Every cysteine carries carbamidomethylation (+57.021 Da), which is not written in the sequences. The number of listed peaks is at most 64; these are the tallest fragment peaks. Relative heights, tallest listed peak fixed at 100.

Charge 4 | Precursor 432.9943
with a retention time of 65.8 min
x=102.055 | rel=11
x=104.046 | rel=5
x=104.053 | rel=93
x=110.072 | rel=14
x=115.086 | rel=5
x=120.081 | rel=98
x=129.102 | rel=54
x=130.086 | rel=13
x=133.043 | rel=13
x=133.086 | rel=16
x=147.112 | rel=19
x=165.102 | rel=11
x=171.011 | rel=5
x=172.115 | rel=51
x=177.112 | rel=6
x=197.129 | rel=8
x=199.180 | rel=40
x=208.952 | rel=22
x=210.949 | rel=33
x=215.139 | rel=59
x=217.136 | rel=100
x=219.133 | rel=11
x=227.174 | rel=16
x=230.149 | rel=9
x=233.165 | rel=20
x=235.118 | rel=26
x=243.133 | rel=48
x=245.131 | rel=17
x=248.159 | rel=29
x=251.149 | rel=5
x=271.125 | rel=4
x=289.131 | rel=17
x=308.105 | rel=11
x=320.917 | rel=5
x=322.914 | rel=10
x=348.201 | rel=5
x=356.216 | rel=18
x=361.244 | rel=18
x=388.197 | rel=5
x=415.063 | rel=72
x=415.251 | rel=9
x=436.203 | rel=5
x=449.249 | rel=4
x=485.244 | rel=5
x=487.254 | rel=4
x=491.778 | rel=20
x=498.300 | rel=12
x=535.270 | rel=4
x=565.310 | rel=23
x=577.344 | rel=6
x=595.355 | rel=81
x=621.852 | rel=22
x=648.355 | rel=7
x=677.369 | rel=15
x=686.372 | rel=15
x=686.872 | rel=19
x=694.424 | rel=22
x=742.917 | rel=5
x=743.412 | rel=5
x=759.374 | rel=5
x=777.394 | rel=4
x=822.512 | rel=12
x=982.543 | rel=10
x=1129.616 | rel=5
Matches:
  MLLELFCKVPHLTK [confident, 99%]
Modified residues: only the fixed ones; Calculated mass: 1727.9467 Da; Protein: Glutathione S-transferase omega-2 (GSTO2, Q9H4Y5); Protein positions: 115-128; Taxon: Homo sapiens; Observed mass: 1727.948 Da; Order not shown by the fragments: M1-L2
Explained peaks: {"a2": 217.136, "Imm-F": 120.081, "Imm-M": 104.053, "y5": 595.355, "internal LT": 215.139, "y1-H2O": 129.102, "internal LE": 243.133, "internal LL-CO": 199.180, "y2": 248.159, "internal PH": 235.118, "y9++": 565.310, "y6": 694.424, "y10++": 621.852, "y8++": 491.778, "y1": 147.112, "y11++ M+1": 686.872, "y3": 361.244, "internal LLE": 356.216, "b2": 245.131, "internal CK": 289.131, "internal LL": 227.174, "y11-H2O++": 677.369, "y11++": 686.372, "Imm-H": 110.072, "Imm-C(cam)": 133.043, "y1-NH3": 130.086, "y4": 498.300, "y7": 822.512, "Imm-E": 102.055, "internal FC": 308.105, "y8": 982.543, "y2-H2O": 230.149, "internal VP": 197.129, "y5-H2O": 577.344, "internal PHL": 348.201, "y9": 1129.616, "internal FCK": 436.203, "y12++ M+1": 743.412, "internal HL": 251.149, "internal CKV": 388.197, "y12++": 742.917, "internal FCKV": 535.270, "b4": 487.254, "internal PHLT": 449.249}

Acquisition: The sample under study is from Homo sapiens. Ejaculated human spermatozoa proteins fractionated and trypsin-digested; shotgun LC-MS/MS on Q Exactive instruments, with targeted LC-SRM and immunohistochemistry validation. Sample conditions: material: ejaculated spermatozoa. Protease: trypsin. Fragmentation was done with HCD.